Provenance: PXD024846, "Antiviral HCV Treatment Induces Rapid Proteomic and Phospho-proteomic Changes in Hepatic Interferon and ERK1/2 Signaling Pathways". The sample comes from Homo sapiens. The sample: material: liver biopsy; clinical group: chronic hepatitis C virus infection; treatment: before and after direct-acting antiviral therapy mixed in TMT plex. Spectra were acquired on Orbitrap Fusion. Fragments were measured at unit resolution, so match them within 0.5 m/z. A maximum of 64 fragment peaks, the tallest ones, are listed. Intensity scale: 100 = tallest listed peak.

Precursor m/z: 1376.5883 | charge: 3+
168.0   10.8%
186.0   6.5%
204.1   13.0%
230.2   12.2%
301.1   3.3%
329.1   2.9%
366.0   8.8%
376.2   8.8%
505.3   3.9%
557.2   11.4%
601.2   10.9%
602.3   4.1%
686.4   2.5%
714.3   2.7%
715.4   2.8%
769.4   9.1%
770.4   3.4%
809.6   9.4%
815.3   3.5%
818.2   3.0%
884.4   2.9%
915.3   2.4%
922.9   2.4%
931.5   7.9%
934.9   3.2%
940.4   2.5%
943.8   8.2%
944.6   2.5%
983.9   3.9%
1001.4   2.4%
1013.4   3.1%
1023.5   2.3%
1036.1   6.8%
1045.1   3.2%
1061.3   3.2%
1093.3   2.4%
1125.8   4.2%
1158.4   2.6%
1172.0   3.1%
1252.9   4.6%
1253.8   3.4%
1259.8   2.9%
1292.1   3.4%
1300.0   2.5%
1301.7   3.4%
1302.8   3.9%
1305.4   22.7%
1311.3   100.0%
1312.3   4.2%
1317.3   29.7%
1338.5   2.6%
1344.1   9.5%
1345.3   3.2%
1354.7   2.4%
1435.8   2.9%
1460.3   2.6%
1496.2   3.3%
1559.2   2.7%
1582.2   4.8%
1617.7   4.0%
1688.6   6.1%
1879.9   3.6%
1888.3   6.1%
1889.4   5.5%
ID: [TMT6plex]-VLDEEGS[Phospho]EREFDEDS[Phospho]DEK[TMT6plex]EEEEDTYEK[TMT6plex]
Reliability: firm
Monoisotopic mass: 4126.7437 Da
Precursor error: -0.2 ppm
Explained intensity: 25%
Bond coverage: 12 of 26
Protein match: 17S U2 SnRNP complex component HTATSF1 (HTATSF1, O43719)
Neutral mass: 4126.743 Da
Residues the ladder does not order: L2-D3, G6-E13, D14-S15, E17-E21, T24-Y25
Fragment assignments: 301.1 a1; 329.1 b1; 376.2 y1; 505.3 y2; 557.2 b3; 686.4 b4; 769.4 y4; 770.4 y4 isotope; 809.6 b12-H3PO4++; 815.3 b5; 884.4 y5; 922.9 b13++; 931.5 b14-H3PO4++; 943.8 y11++; 1001.4 y12++; 1013.4 y6; 1036.1 y13-H3PO4++; 1344.1 prec-H3PO4+++; 1496.2 y20-H3PO4++; 1617.7 b12-H3PO4